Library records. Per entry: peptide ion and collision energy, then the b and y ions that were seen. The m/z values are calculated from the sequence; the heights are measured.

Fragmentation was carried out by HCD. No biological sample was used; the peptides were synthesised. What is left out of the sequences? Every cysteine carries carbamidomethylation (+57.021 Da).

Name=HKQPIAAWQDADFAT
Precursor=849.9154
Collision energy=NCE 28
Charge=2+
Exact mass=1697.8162
1508.728 / 2 <b13> | 1433.670 / 1 <y13> | 1361.660 / 13 <b12> | 1305.611 / 3 <y12> | 1246.633 / 6 <b11> | 1175.596 / 6 <b10> | 1060.569 / 9 <b9> | 1024.437 / 2 <y9>
953.400 / 3 <y8> | 932.510 / 14 <b8> | 790.386 / 38 <b14^2+> | 781.386 / 6 <y14^2+> | 767.321 / 3 <y7> | 754.868 / 38 <b13^2+> | 746.431 / 16 <b7> | 681.333 / 100 <b12^2+>
675.394 / 14 <b6> | 623.820 / 10 <b11^2+> | 604.357 / 13 <b5> | 588.301 / 22 <b10^2+> | 530.788 / 10 <b9^2+> | 466.759 / 4 <b8^2+> | 394.220 / 17 <b3> | 338.171 / 3 <y3>
266.161 / 12 <b2> | 191.103 / 4 <y2> | 120.066 / 2 <y1>

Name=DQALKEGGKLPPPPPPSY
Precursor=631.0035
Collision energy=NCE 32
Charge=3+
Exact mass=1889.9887
1137.626 / 5 <b11> | 1040.573 / 15 <b10> | 927.489 / 7 <b9> | 855.465 / 13 <b17^2+> | 851.430 / 6 <y8> | 824.459 / 11 <y16^2+> | 799.394 / 7 <b8> | 763.422 / 14 <b15^2+>
742.373 / 6 <b7> | 714.896 / 16 <b14^2+> | 685.352 / 13 <b6> | 668.351 / 5 <y13^2+> | 666.370 / 35 <b13^2+> | 657.324 / 18 <y6> | 617.843 / 64 <b12^2+> | 569.317 / 81 <b11^2+>
560.271 / 27 <y5> | 520.790 / 9 <b10^2+> | 463.219 / 64 <y4> | 428.214 / 15 <b4> | 366.166 / 61 <y3> | 315.130 / 65 <b3> | 269.113 / 14 <y2> | 244.093 / 68 <b2>
182.081 / 100 <y1>

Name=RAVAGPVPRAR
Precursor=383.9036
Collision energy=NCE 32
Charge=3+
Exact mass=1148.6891
823.490 / 3 <y8> | 752.453 / 3 <y7> | 695.431 / 3 <y6> | 651.394 / 4 <b7> | 499.310 / 19 <y4> | 497.301 / 29 <y10^2+> | 461.783 / 15 <y9^2+> | 455.272 / 100 <b5>
412.248 / 6 <y8^2+> | 398.251 / 4 <b4> | 376.730 / 5 <y7^2+> | 348.219 / 3 <y6^2+> | 327.214 / 5 <b3> | 276.666 / 3 <b6^2+> | 250.159 / 10 <y4^2+> | 246.156 / 4 <y2>
175.119 / 12 <y1>

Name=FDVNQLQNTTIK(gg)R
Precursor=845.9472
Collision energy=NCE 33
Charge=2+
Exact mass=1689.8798
1428.792 / 3 <y11> | 1329.723 / 23 <y10> | 1215.680 / 25 <y9> | 1087.622 / 74 <y8> | 974.538 / 100 <y7> | 959.458 / 1 <b8> | 846.479 / 77 <y6> | 772.413 / 2 <y12^2+>
732.436 / 26 <y5> | 717.357 / 8 <b6> | 714.900 / 2 <y11^2+> | 665.365 / 3 <y10^2+> | 631.389 / 20 <y4> | 608.344 / 2 <y9^2+> | 604.273 / 14 <b5> | 530.341 / 11 <y3>
476.214 / 15 <b4> | 417.257 / 26 <y2> | 362.171 / 13 <b3> | 263.103 / 34 <b2> | 175.119 / 21 <y1>

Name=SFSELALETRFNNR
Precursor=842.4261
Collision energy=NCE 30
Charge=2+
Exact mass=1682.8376
1509.733 / 28 <b13> | 1395.690 / 7 <b12> | 1134.579 / 16 <b10> | 1120.586 / 6 <y9> | 936.465 / 13 <y7> | 877.430 / 14 <b8> | 807.422 / 51 <y6> | 798.910 / 14 <y13^2+>
748.388 / 13 <b7> | 725.376 / 19 <y12^2+> | 681.860 / 13 <y11^2+> | 635.304 / 29 <b6> | 617.339 / 100 <y10^2+> | 564.266 / 15 <b5> | 560.797 / 17 <y9^2+> | 550.273 / 27 <y4>
525.278 / 6 <y8^2+> | 468.736 / 5 <y7^2+> | 451.182 / 38 <b4> | 403.205 / 15 <y3> | 322.140 / 21 <b3> | 289.162 / 12 <y2> | 235.108 / 40 <b2> | 175.119 / 56 <y1>

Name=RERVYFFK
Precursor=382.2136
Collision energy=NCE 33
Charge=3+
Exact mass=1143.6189
851.452 / 13 <b6> | 704.384 / 14 <b5> | 604.313 / 3 <y4> | 541.320 / 2 <b4> | 499.764 / 14 <b7^2+> | 442.252 / 5 <b3> | 441.250 / 6 <y3> | 426.230 / 58 <b6^2+>
352.696 / 100 <b5^2+> | 294.181 / 10 <y2> | 286.151 / 9 <b2> | 271.164 / 24 <b4^2+> | 221.630 / 43 <b3^2+> | 147.113 / 30 <y1>

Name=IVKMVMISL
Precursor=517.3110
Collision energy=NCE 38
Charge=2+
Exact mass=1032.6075
821.462 / 4 <y7> | 815.488 / 3 <b7> | 702.404 / 25 <b6> | 571.364 / 21 <b5> | 472.295 / 28 <b4> | 341.255 / 7 <b3> | 332.218 / 2 <y3> | 219.134 / 100 <y2>
213.160 / 11 <b2> | 132.102 / 66 <y1>

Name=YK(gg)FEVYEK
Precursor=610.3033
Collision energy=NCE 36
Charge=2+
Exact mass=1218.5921
1056.536 / 16 <y7> | 944.451 / 3 <b6> | 814.398 / 100 <y6> | 781.388 / 16 <b5> | 682.320 / 10 <b4> | 667.330 / 31 <y5> | 553.277 / 11 <b3> | 538.287 / 35 <y4>
528.772 / 5 <y7^2+> | 439.219 / 66 <y3> | 406.208 / 13 <b2> | 276.155 / 35 <y2> | 147.113 / 47 <y1>

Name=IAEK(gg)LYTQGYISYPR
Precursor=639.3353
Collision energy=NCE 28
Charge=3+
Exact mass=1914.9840
1360.690 / 7 <y11> | 1281.647 / 6 <b10> | 1247.605 / 13 <y10> | 1118.584 / 10 <b9> | 1084.542 / 16 <y9> | 1061.563 / 3 <b8> | 983.495 / 23 <y8> | 933.504 / 7 <b7>
901.957 / 9 <y14^2+> | 866.439 / 9 <y13^2+> | 855.436 / 90 <y7> | 832.456 / 12 <b6> | 822.917 / 2 <b13^2+> | 801.917 / 7 <y12^2+> | 798.414 / 27 <y6> | 669.393 / 15 <b5>
641.327 / 2 <b10^2+> | 635.351 / 72 <y5> | 624.306 / 3 <y10^2+> | 559.796 / 4 <b9^2+> | 556.309 / 13 <b4> | 542.775 / 5 <y9^2+> | 531.285 / 3 <b8^2+> | 522.267 / 100 <y4>
492.251 / 4 <y8^2+> | 467.256 / 8 <b7^2+> | 435.235 / 19 <y3> | 416.732 / 1 <b6^2+> | 399.711 / 1 <y6^2+> | 318.179 / 5 <y5^2+> | 314.171 / 6 <b3> | 272.172 / 18 <y2>
185.128 / 24 <b2> | 175.119 / 3 <y1>

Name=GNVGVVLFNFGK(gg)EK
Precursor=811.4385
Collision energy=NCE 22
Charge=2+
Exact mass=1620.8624
1475.764 / 4 <b13> | 1351.737 / 19 <y11> | 1346.722 / 6 <b12> | 1294.715 / 9 <y10> | 1195.647 / 100 <y9> | 1104.584 / 3 <b11> | 1096.579 / 92 <y8> | 1047.562 / 8 <b10>
983.495 / 88 <y7> | 900.494 / 7 <b9> | 836.426 / 53 <y6> | 786.451 / 13 <b8> | 782.928 / 2 <y13^2+> | 725.906 / 21 <y12^2+> | 722.383 / 18 <y5> | 676.372 / 22 <y11^2+>
647.861 / 4 <y10^2+> | 639.382 / 28 <b7> | 598.327 / 5 <y9^2+> | 575.315 / 21 <y4> | 548.793 / 2 <y8^2+> | 526.298 / 31 <b6> | 518.293 / 8 <y3> | 427.230 / 62 <b5>
328.162 / 23 <b4> | 276.155 / 10 <y2> | 271.140 / 14 <b3> | 172.072 / 16 <b2> | 147.113 / 7 <y1>

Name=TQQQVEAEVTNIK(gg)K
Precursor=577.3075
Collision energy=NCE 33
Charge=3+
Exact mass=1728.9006
1145.616 / 12 <y9> | 1016.573 / 19 <y8> | 945.536 / 21 <y7> | 914.421 / 13 <b8> | 816.494 / 42 <y6> | 785.379 / 12 <b7> | 717.425 / 100 <y5> | 714.342 / 26 <b6>
616.378 / 42 <y4> | 585.299 / 36 <b5> | 502.335 / 26 <y3> | 486.231 / 32 <b4> | 389.251 / 59 <y2> | 358.172 / 13 <b3> | 230.114 / 42 <b2> | 147.113 / 26 <y1>

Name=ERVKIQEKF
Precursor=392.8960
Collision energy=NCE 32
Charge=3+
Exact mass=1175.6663
883.500 / 16 <b7> | 754.457 / 17 <b6> | 664.366 / 4 <y5> | 626.398 / 14 <b5> | 551.282 / 9 <y4> | 513.314 / 100 <b4> | 506.301 / 26 <b8^2+> | 446.269 / 2 <y7^2+>
442.253 / 12 <b7^2+> | 423.224 / 9 <y3> | 396.734 / 3 <y6^2+> | 385.219 / 23 <b3> | 377.732 / 6 <b6^2+> | 313.703 / 14 <b5^2+> | 294.181 / 26 <y2> | 286.151 / 43 <b2>
166.086 / 58 <y1>

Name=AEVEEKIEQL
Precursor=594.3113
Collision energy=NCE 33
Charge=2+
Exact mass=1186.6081
987.536 / 7 <y8> | 928.462 / 4 <b8> | 888.467 / 11 <y7> | 799.420 / 4 <b7> | 759.425 / 9 <y6> | 686.336 / 2 <b6> | 630.382 / 6 <y5> | 558.241 / 3 <b5>
502.287 / 1 <y4> | 429.198 / 4 <b4> | 389.203 / 2 <y3> | 300.155 / 11 <b3> | 260.160 / 7 <y2> | 201.087 / 100 <b2> | 132.102 / 11 <y1>

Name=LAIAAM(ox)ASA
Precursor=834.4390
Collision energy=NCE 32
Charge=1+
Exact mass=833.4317
745.391 / 5 <b8> | 658.359 / 20 <b7> | 650.318 / 8 <y7> | 587.322 / 46 <b6> | 537.234 / 14 <y6> | 466.197 / 29 <y5> | 440.287 / 64 <b5> | 395.159 / 61 <y4>
369.250 / 73 <b4> | 298.213 / 100 <b3> | 248.124 / 12 <y3> | 185.128 / 69 <b2> | 177.087 / 7 <y2>